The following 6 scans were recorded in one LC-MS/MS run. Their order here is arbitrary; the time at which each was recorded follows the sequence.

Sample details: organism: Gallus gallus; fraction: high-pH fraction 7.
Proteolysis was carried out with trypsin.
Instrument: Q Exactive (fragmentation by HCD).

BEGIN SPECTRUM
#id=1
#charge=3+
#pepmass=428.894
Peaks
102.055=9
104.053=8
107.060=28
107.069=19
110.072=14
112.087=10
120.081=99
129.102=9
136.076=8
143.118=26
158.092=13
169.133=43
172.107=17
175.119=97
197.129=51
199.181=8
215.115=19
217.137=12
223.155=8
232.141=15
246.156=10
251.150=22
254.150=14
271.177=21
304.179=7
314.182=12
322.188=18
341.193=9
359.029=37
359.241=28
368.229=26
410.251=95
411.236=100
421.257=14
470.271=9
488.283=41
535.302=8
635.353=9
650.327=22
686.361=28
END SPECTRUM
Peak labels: 175.119 -> y1 +R, 246.156 -> y2 +A, 359.241 -> y3 +L, 488.283 -> y4 +E, 635.353 -> y5 +F, 251.150 -> b2 +HL, 322.188 -> b3 +A, 421.257 -> b4 +V, 535.302 -> b5 +N, 650.327 -> b6 +D, 158.092 -> y1-NH3, 470.271 -> y4-H2O, 304.179 -> b3-H2O, 223.155 -> a2, 102.055 -> immonium E, 110.072 -> immonium H, 112.087 -> immonium R-NH3, 120.081 -> immonium F
Putative peptide: HLAVNDFELAR - 99%
RT: 103.1 min

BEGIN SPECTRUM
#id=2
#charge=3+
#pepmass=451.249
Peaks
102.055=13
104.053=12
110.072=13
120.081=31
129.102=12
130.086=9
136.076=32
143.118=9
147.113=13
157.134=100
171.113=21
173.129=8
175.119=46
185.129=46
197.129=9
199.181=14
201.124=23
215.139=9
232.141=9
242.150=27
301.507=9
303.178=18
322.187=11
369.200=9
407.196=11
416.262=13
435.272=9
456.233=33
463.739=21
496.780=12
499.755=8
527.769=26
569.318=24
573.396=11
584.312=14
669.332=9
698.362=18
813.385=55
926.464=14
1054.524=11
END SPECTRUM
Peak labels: 175.119 -> y1 +R, 232.141 -> y2 +G, 369.200 -> y3 +H, 456.233 -> y4 +S, 569.318 -> y5 +L, 698.362 -> y6 +E, 813.385 -> y7 +D, 407.196 -> y7++, 926.464 -> y8 +L, 463.739 -> y8++, 1054.524 -> y10 +GA, 527.769 -> y10++, 584.312 -> y11++ +L, 185.129 -> b2 +AL, 157.134 -> a2, 143.118 -> int LG-CO, 171.113 -> int LG, 173.129 -> int LS-CO, 201.124 -> int LS, 242.150 -> int LGA, 102.055 -> immonium E, 110.072 -> immonium H
Putative peptide: ALLGALDELSHGR - 99%
RT: 133.4 min

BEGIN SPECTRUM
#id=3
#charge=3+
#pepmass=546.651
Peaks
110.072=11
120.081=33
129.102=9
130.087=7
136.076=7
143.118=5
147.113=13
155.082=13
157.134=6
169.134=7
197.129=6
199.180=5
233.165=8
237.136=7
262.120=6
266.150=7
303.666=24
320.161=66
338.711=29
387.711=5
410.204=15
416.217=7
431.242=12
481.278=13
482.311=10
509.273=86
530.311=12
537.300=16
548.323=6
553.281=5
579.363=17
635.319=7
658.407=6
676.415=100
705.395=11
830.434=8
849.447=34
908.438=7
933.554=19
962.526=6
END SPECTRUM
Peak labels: 147.113 -> y1 +K, 482.311 -> y4 +HVV, 579.363 -> y5 +P, 676.415 -> y6 +P, 338.711 -> y6++, 933.554 -> y9 +SGI, 410.204 -> b5, 509.273 -> b6 +V, 705.395 -> b8 +PV, 849.447 -> b10 +SG, 962.526 -> b11 +I, 129.102 -> y1-H2O, 130.087 -> y1-NH3, 481.278 -> a6, 169.134 -> int VP-CO, 197.129 -> int VP, 237.136 -> int HV, 431.242 -> int PPHV, 530.311 -> int PPHVV, 110.072 -> immonium H
Putative peptide: PPSGAVPVSGIPPHVVK - 99%
RT: 117.8 min

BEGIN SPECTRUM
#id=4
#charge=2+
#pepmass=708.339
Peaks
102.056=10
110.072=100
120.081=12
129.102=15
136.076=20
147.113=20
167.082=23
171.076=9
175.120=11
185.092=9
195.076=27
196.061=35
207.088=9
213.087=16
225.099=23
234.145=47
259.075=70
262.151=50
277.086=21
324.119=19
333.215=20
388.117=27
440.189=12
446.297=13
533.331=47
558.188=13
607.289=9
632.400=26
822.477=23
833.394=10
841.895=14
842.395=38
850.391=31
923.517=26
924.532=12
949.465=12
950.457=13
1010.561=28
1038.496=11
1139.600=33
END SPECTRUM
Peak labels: 147.113 -> y1 +K, 234.145 -> y2 +S, 333.215 -> y3 +V, 446.297 -> y4 +L, 533.331 -> y5 +S, 632.400 -> y6 +V, 822.477 -> y7 +W[Trp->Kynurenin], 923.517 -> y8 +T, 1010.561 -> y9 +S, 1139.600 -> y10 +E, 277.086 -> b2 +EM[Oxidation], 129.102 -> y1-H2O, 213.087 -> b2-CH4SO, 259.075 -> b2-H2O, 388.117 -> b3-H2O, 102.056 -> a1
Putative peptide: EM[Oxidation]ESTW[Trp->Kynurenin]VSLVSK - 90%
RT: 103.8 min

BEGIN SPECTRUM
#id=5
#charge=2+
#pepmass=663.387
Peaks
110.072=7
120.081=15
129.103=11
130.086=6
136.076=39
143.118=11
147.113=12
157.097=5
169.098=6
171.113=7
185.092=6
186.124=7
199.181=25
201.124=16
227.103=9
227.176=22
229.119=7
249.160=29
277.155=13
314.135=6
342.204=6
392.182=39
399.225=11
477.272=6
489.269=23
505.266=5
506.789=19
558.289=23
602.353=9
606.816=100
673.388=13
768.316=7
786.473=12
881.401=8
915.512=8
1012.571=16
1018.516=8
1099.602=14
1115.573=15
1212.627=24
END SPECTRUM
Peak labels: 147.113 -> y1 +K, 489.269 -> y5, 602.353 -> y6 +L, 673.388 -> y7 +A, 786.473 -> y8 +L, 915.512 -> y9 +E, 1012.571 -> y10 +P, 506.789 -> y10++, 1099.602 -> y11 +S, 227.176 -> b2 +IL, 129.103 -> y1-H2O, 130.086 -> y1-NH3, 199.181 -> a2, 314.135 -> int SPE
Putative peptide: ILSPELALPTGSK - 99%
RT: 131.9 min

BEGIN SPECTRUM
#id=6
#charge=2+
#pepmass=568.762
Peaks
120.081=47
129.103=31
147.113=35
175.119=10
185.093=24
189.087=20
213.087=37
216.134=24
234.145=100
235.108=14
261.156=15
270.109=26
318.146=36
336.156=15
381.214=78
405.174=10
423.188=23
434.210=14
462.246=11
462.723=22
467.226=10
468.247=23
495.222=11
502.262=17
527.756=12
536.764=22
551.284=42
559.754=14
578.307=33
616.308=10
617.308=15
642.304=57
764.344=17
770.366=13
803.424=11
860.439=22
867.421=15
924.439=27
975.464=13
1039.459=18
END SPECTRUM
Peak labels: 147.113 -> y1 +K, 261.156 -> y3 +GG, 642.304 -> y6 +PHM[Oxidation], 770.366 -> y8 +GA, 867.421 -> y9 +P, 434.210 -> y9++, 924.439 -> y10 +G, 462.723 -> y10++, 1039.459 -> y11 +D, 213.087 -> b2 +PD, 270.109 -> b3 +G, 495.222 -> b6 +PGA, 129.103 -> y1-H2O, 578.307 -> y6-CH4SO, 860.439 -> y10-CH4SO, 975.464 -> y11-CH4SO, 185.093 -> a2, 467.226 -> a6, 536.764 -> prec-CH4SO++, 559.754 -> prec-H2O++
Putative peptide: PDGPGAPHM[Oxidation]GGK - 99%
RT: 22.9 min